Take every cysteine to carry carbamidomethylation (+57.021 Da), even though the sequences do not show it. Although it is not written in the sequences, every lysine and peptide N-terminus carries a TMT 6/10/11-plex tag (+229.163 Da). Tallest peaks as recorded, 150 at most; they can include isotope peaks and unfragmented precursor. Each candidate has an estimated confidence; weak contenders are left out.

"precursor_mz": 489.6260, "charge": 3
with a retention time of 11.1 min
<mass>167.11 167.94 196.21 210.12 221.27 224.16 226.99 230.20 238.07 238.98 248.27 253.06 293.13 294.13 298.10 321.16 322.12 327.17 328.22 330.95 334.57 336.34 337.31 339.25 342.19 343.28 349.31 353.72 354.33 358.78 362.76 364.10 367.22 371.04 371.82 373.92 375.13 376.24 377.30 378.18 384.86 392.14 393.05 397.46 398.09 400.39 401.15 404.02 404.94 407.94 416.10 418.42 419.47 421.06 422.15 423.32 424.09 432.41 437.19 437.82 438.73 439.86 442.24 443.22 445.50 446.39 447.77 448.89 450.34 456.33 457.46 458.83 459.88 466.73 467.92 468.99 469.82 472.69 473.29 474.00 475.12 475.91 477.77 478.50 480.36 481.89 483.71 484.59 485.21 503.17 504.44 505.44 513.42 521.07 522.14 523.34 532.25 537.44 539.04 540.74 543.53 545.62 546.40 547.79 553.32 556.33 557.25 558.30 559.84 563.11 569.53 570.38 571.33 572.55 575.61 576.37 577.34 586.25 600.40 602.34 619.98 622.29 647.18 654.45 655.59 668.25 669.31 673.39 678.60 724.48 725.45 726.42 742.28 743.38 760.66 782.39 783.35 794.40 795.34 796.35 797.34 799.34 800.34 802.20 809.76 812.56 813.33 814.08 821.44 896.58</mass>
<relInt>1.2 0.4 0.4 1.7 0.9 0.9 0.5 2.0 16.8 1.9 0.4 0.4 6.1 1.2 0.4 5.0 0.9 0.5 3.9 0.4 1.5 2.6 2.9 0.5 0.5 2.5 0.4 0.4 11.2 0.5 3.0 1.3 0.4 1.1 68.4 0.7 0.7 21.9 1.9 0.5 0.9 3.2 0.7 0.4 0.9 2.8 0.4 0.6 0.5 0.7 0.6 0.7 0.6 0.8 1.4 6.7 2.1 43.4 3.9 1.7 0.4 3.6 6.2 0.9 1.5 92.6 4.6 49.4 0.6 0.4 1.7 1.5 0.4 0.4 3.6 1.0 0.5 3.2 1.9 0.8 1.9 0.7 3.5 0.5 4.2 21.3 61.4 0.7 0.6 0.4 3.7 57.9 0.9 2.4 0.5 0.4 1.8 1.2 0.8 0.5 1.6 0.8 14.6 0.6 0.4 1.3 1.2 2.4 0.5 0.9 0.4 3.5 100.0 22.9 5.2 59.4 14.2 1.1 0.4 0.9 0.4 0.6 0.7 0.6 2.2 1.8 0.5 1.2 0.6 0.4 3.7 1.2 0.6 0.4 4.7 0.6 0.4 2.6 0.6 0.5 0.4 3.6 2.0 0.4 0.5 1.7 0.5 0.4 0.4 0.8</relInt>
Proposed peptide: LVEPGS(-18.01)PAEK
Reliability: 85%
Chemical formula: C61[13C]8H113N13[15N]2O19
Explained intensity: 72%
Bond coverage: 9 of 9
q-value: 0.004
Protein: Na(+)/H(+) exchange regulatory cofactor NHE-RF1 (NHERF1, O14745)
Precursor neutral mass: 1465.856 Da
Residues whose order the peaks leave open: none
Fragment assignments: 337.31: y4++, 343.28: b1, 354.33: b5-H2O++, 371.82: y5++, 376.24: y1, 377.30: y1 isotope, 400.39: y6++, 437.19: b7-H2O++, 442.24: b2, 443.22: b2 isotope, 446.39: b7++, 448.89: y7++, 472.69: b8-H2O++, 481.89: b8++, 483.71: precursor-H2O+++, 505.44: y2, 546.40: b9++, 558.30: y3-H2O, 571.33: b3, 576.37: y3, 577.34: y3 isotope, 725.45: b5, 726.42: b5 isotope, 794.40: b6, 795.34: b6 isotope, 799.34: y6, 800.34: y6 isotope

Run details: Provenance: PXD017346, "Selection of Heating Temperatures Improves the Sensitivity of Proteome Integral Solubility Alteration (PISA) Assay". The sample was obtained from Homo sapiens. Conditions of this sample: material: cell line lysate. Enzymatic digestion was performed using trypsin. The peptide ions were fragmented by CID; the mass spectrometer was Orbitrap Fusion. Fragments were measured at unit resolution, so match them within 0.5 m/z.